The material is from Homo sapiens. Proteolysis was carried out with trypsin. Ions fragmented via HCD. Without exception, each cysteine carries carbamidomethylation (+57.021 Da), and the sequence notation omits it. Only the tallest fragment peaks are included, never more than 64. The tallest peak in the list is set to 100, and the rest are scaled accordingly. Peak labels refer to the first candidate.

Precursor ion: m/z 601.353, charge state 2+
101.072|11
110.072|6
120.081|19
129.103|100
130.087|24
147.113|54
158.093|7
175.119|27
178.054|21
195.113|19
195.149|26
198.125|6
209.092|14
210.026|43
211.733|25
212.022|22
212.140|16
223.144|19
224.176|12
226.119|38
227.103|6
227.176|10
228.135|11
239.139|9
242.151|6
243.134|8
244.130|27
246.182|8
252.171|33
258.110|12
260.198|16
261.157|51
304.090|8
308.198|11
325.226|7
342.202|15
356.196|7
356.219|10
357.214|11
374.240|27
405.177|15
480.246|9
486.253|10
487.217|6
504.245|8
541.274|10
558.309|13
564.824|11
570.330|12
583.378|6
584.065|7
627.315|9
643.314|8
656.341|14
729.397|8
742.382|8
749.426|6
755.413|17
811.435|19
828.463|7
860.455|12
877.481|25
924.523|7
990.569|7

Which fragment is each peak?
y1 +K (147.113), y2 +N (261.157), y3 +L (374.240), b2 +KD (244.130), b3 +L (357.214), b6 +IQM (729.397), b7 +V (828.463), y1-H2O (129.103), y1-NH3 (130.087), b2-H2O (226.119), b2-NH3 (227.103), b6-H2O^2 (356.196), b7-NH3 (811.435), b8-NH3 (924.523), internal DLI (342.202), immonium Q (101.072)

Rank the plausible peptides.
KDLIQMVLNK (near certain)

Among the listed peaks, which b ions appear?
b2, b3, b6 and b7.

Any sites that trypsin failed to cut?
Missed sites: 1, after K1.

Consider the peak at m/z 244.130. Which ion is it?
The ion b2 gives the peak at m/z 244.130; it corresponds to the first 2 residues (KD), charge 1+.